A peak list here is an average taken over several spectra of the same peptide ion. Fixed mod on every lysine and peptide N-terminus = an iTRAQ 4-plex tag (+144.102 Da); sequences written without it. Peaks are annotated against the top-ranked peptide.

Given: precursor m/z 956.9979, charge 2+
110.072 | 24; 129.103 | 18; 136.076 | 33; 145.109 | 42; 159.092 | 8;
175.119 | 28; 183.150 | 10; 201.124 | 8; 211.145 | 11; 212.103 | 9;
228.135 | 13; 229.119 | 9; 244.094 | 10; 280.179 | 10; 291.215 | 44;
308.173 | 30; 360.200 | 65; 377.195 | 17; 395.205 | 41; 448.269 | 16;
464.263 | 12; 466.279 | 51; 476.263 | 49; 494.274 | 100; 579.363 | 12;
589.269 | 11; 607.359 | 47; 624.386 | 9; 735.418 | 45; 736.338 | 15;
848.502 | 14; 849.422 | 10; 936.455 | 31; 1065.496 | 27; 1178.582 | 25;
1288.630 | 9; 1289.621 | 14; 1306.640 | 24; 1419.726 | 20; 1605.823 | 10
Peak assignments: immonium Y (136.076); whole tag (145.109); y(1) (175.119); int SL (201.124); a(1) (280.179); b(1) (308.173); y(3) (360.200); b(2)-H2O (377.195); b(2) (395.205); a(3) (466.279); b(3)-H2O (476.263); b(3) (494.274); a(4) (579.363); y(5) (589.269); b(4) (607.359); b(5) (735.418); y(6) (736.338); b(6) (848.502); y(7) (849.422); y(8) (936.455); y(9) (1065.496); y(10) (1178.582); y(11)-H2O (1288.630); y(11)-NH3 (1289.621); y(11) (1306.640); y(12) (1419.726); y(14) (1605.823)
Peptide candidates: {"YSVIQLESLFNDNAR": 0.99}
Calculated monoisotopic mass: 1911.9812 Da; Matched intensity: 80%; Cleavages seen: 12 of 14; Residues the ladder does not order: N11-D12, N13-A14

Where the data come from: Species sampled: Plasmodium falciparum. Acquired with HCD fragmentation.